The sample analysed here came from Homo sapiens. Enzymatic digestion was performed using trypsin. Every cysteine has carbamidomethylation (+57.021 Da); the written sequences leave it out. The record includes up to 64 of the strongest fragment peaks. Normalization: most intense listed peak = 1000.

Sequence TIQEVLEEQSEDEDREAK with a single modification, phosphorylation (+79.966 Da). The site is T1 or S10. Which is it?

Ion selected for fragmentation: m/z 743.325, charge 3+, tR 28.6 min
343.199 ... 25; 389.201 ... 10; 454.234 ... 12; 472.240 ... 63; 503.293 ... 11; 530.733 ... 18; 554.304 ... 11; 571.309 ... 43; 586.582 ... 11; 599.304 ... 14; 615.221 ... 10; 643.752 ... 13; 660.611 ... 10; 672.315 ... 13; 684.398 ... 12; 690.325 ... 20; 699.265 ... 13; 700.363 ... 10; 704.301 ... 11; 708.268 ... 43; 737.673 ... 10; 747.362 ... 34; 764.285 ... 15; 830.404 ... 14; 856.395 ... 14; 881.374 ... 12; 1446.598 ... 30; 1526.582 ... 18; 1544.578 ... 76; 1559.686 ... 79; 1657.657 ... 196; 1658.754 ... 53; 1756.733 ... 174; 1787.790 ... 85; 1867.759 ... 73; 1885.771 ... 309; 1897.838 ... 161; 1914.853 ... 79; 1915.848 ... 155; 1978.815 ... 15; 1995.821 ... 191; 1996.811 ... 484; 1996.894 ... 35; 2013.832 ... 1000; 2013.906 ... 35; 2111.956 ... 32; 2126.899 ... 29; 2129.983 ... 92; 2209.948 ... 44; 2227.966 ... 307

The answer is S10, corresponding to TIQEVLEEQS[Phospho]EDEDREAK. Supporting ion data: y13 at 1657.657, y15 at 1885.771 and y16 at 2013.832. Fit: S10, not T1.

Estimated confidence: 99%
Marked peaks:
- 343.199: b3
- 454.234: b4-H2O
- 472.240: b4
- 503.293: y4
- 530.733: y9-H3PO4(2+)
- 571.309: b5
- 643.752: y10(2+)
- 684.398: b6
- 699.265: y11-H2O(2+)
- 708.268: y11(2+)
- 747.362: y6
- 764.285: y12-NH3(2+)
- 1446.598: y12-H3PO4
- 1526.582: y12-H2O
- 1544.578: y12
- 1559.686: y13-H3PO4
- 1657.657: y13
- 1658.754: y14-H3PO4
- 1756.733: y14
- 1787.790: y15-H3PO4
- 1867.759: y15-H2O
- 1885.771: y15
- 1915.848: y16-H3PO4
- 1995.821: y16-H2O
- 1996.811: y16-NH3
- 2013.832: y16
- 2126.899: y17
- 2227.966: precursor